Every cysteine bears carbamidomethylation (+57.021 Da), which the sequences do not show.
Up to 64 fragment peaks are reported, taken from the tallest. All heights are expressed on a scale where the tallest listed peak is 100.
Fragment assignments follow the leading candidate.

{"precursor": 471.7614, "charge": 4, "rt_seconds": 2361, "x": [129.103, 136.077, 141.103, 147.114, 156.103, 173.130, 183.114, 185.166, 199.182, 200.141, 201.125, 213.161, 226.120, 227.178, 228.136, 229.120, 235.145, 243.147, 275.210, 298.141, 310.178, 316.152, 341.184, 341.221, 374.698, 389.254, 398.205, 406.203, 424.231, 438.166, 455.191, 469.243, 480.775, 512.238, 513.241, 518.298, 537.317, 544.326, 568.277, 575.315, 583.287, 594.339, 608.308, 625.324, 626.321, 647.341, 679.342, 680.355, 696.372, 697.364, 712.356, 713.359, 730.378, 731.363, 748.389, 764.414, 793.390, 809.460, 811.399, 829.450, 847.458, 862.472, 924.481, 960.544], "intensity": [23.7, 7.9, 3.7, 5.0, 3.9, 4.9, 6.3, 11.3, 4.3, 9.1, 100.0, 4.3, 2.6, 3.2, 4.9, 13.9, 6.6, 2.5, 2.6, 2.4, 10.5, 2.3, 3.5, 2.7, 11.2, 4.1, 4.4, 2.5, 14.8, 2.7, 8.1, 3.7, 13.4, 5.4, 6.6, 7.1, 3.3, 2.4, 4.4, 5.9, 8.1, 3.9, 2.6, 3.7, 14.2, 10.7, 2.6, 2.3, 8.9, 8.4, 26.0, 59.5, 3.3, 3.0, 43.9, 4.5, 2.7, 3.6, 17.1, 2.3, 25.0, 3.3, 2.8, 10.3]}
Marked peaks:
y1	147.11
y2	275.21
y3	389.25
y4	518.30
y5	647.34
y6	748.39
y6(2+)	374.70
y7	847.46
y7(2+)	424.23
y8	960.54
y8(2+)	480.78
y9(2+)	537.32
y10(2+)	594.34
y14(2+)	764.41
b2	229.12
b6	626.32
b7	697.36
b8	811.40
b8(2+)	406.20
b9	924.48
y1-H2O	129.10
y6-H2O	730.38
y6-NH3	731.36
y7-H2O	829.45
b6-H2O	608.31
b7-H2O	679.34
b8-H2O	793.39
a2	201.13
int(LV-CO)	185.17
int(IL-CO)	199.18
int(NI-CO)	200.14
int(LV)	213.16
int(IL)	227.18
int(NI)	228.14
int(NK)	243.15
int(KPN(deam))	341.18
int(NIL)	341.22
int(KPN(deam)G)	398.21
int(PN(deam)GAN)	455.19
int(PN(deam)GANI)	568.28
Top hit: DLKPN(deam)GANILVTEENKK - 98%
Theoretical neutral mass: 1883.0000 Da; Precursor mass error: +8.7 ppm; Intensity explained: 69%; Order not fixed by the main ion series: D1-L2, P4-G6

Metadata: The sample material stems from Homo sapiens. Digested with trypsin. Precursors were fragmented using HCD.